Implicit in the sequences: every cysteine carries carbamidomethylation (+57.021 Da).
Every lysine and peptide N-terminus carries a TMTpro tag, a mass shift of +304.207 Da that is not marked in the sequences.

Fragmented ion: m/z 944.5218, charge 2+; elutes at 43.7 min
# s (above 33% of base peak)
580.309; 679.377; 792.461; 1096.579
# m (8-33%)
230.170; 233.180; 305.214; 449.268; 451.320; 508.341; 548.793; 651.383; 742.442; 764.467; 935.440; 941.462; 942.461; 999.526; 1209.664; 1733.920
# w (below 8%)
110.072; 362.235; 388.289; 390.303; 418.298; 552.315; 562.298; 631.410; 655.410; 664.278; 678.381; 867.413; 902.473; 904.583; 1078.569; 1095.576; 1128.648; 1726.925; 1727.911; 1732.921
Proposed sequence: GSMVLPPCSFGK (confidence 99%)
PTMs: only the fixed ones
Calculated monoisotopic mass: 1887.0244 Da
Mass error: +2.5 ppm
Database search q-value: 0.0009
From protein: Rap guanine nucleotide exchange factor 6 (RAPGEF6, Q8TEU7)
Location: 86-97
Measured neutral mass: 1887.029 Da
Order not shown by the fragments: none
Peak assignments: y1 at 451.320, y2 at 508.341, y3 at 655.410, y4 at 742.442, y5 at 902.473, y6 at 999.526, y7 at 1096.579, y7++ at 548.793, y8 at 1209.664, b1 at 362.235, b2 at 449.268, b3 at 580.309, b4 at 679.377, b5 at 792.461, y7-H2O at 1078.569, b3-H2O at 562.298, a3 at 552.315, a4 at 651.383, a5 at 764.467, tag ion at 305.214

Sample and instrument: Origin (species): Homo sapiens. Sample details: material: cells; health: childhood B cell precursor acute lymphoblastic leukemia; extract: soluble protein after heat treatment; fraction: 56. Digested with trypsin. Run on Q Exactive HF, fragmented with HCD.